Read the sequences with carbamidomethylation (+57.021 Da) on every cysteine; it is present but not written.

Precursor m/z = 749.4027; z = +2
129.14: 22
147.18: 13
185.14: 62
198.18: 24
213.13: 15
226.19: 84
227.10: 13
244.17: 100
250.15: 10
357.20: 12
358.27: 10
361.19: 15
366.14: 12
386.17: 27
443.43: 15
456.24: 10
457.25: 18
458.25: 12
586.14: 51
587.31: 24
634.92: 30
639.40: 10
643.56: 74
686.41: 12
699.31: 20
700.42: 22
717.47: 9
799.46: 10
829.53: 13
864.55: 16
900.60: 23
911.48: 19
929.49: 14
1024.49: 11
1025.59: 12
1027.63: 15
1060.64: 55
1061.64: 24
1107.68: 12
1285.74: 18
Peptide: LVPQCAELETLPK
Confidence: 0.99
Mods: only the fixed ones
Chemical formula: C66H112N16O21S
Theoretical neutral mass: 1496.7909 Da
Precursor error: -0.0 ppm
Matched intensity: 60%
Bonds covered: 9 of 12
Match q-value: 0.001
From protein: DUF7907 domain-containing protein (FOXG_07845, A0A0J9V255)
Location: 197-209
Species: Fusarium oxysporum
Annotated peaks: 244.17 [y2], 226.19 [y2-H2O], 643.56 [y11^2], 185.14 [a2], 1060.64 [y9], 587.31 [y5], 1061.64 [y9 iso1], 900.60 [y8], 129.14 [y1-H2O], 700.42 [y6], 911.48 [b8], 1285.74 [y11], 213.13 [b2], 147.18 [y1], 829.53 [y7], 357.20 [y3]

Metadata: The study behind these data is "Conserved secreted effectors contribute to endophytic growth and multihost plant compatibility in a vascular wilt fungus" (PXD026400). Sample: Fusarium oxysporum f. sp. lycopersici 4287. The sample was digested using trypsin. Mass spectrometer used: LTQ Orbitrap Elite. Expect fragment mass errors of up to 0.5 m/z.